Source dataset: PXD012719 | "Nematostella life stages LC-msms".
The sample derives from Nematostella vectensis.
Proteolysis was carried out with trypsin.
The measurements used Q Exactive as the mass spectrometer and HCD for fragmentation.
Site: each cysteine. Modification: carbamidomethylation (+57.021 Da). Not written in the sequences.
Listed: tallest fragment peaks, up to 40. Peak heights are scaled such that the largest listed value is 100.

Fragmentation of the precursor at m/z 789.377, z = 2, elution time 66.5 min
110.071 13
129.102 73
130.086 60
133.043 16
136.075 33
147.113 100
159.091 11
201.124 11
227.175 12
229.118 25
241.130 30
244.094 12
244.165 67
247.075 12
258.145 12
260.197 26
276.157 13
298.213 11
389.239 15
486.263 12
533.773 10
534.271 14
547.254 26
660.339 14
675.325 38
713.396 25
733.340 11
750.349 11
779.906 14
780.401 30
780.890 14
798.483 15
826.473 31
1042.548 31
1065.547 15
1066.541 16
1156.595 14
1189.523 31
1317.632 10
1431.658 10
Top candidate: IDEMSNRIDDLEK (highly likely)
Mods: none; Formula: C64H108N18O26S; Cleavages seen: 4 of 12; Observed mass: 1576.739 Da
Annotation:
- y1-H2O, 129.102
- y1-NH3, 130.086
- y1, 147.113
- a2, 201.124
- b2, 229.118
- y2-H2O, 258.145
- y2, 276.157
- y3, 389.239
- y4-H2O, 486.263
- y11(2+), 675.325
- b10, 1189.523
- b12, 1431.658